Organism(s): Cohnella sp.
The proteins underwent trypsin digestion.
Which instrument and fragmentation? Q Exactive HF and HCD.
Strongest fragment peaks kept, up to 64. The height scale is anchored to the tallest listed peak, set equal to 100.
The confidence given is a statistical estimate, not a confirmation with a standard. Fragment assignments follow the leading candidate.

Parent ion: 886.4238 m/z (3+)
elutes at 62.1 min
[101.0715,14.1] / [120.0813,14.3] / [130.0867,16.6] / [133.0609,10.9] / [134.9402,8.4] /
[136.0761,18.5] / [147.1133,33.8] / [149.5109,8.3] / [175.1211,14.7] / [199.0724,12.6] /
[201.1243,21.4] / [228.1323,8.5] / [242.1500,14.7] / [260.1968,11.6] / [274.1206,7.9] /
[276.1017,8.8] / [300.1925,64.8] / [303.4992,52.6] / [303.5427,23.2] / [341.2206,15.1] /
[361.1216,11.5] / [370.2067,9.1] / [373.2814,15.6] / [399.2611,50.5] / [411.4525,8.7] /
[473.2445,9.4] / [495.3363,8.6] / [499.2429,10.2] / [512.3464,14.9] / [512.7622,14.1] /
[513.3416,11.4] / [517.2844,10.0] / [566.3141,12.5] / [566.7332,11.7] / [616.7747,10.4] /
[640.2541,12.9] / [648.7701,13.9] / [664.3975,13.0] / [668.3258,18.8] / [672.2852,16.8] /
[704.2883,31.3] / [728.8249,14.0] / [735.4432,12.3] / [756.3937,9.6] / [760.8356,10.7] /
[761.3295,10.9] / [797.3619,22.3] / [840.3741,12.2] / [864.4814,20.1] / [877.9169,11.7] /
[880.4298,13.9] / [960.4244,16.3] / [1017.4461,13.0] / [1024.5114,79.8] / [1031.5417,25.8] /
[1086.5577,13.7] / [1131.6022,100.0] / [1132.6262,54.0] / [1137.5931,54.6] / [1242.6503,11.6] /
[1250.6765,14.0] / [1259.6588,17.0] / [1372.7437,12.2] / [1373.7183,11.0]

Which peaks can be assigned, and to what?
147.1133 y1 +K, 260.1968 y2 +L, 373.2814 y3 +L, 664.3975 y5 +YQ, 735.4432 y6 +A, 864.4814 y7 +E, 1024.5114 y8 +C(cam), 512.7622 y8^2+, 1137.5931 y9 +I, 1250.6765 y10 +L, 668.3258 b6, 797.3619 b7 +E, 960.4244 b8 +Y, 1017.4461 b9 +G, 566.7332 b10^2+ +D, 640.2541 b11^2+ +M(ox), 704.2883 b12^2+ +Q, 760.8356 b13^2+ +L, 130.0867 y1-NH3, 880.4298 precursor-H2O^3+, 101.0715 imm(Q), 136.0761 imm(Y)

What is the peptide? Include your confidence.
M(ox)VHNGIEYGDM(ox)QLIC(cam)EAYQLLK
ID confidence: very high

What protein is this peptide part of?
6-phosphogluconate dehydrogenase, decarboxylating (DFP98_10396, A0A3D9KKY4, Cohnella phaseoli), residues 184 to 205; number of other genes with the same peptide: 1.